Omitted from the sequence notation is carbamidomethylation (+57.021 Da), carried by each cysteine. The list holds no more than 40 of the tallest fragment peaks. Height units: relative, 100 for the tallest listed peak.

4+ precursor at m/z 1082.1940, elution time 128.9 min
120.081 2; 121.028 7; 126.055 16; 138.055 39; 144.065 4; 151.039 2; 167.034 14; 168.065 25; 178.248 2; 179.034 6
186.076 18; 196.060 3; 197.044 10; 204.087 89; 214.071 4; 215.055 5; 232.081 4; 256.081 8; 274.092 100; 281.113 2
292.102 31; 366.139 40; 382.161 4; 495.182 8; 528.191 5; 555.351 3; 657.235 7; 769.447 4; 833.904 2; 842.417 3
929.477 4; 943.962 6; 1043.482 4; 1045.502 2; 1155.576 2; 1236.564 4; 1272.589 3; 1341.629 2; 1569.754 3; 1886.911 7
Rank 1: no peptide assigned

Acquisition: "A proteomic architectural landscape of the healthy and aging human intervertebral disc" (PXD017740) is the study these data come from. Sample species: Homo sapiens. Sample conditions: material: intervertebral disc; extract: 4M guanidine hydrochloride extract, tryptic peptides; fraction: high pH reversed-phase fraction 2. Enzyme: trypsin. Run on Orbitrap Fusion Lumos, fragmented with HCD.